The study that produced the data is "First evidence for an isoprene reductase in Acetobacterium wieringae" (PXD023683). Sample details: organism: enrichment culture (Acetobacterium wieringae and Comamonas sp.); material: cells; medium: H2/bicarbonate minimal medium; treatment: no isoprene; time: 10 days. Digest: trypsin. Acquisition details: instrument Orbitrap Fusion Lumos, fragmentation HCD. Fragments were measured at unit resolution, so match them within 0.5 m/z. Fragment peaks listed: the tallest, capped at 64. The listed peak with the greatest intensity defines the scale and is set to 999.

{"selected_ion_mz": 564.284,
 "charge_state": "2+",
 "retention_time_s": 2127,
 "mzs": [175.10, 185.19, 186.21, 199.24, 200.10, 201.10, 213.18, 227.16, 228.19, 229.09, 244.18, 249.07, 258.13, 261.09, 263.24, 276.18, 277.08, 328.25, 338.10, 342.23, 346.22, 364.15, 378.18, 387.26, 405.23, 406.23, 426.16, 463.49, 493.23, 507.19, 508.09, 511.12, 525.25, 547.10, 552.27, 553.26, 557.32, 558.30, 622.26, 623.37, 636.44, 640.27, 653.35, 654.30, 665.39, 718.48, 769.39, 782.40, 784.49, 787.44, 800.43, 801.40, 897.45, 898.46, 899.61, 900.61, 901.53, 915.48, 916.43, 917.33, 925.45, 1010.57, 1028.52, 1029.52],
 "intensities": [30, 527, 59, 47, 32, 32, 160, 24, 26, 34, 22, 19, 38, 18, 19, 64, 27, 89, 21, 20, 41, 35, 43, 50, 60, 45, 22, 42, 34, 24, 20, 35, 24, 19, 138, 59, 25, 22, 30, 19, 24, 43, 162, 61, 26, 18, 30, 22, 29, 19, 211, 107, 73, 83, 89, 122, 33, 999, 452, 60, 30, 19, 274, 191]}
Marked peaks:
* 276.18 = y2 +EK
* 405.23 = y3 +E
* 552.27 = y4 +F
* 653.35 = y5 +T
* 800.43 = y6 +F
* 915.48 = y7 +D
* 1028.52 = y8 +L
* 213.18 = b2 +VL
* 328.25 = b3 +D
* 258.13 = y2-H2O
* 387.26 = y3-H2O
* 782.40 = y6-H2O
* 897.45 = y7-H2O
* 898.46 = y7-NH3
* 1010.57 = y8-H2O
* 185.19 = a2
* 553.26 = y4 isotope
* 654.30 = y5 isotope
* 801.40 = y6 isotope
* 916.43 = y7 isotope
* 1029.52 = y8 isotope
Peptide: VLDFTFEEK
Posterior probability: 99%
Other contenders: none
Formula: C53H78N10O17
Monoisotopic mass: 1126.5546 Da
Matched intensity: 73%
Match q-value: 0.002
Neutral mass: 1126.553 Da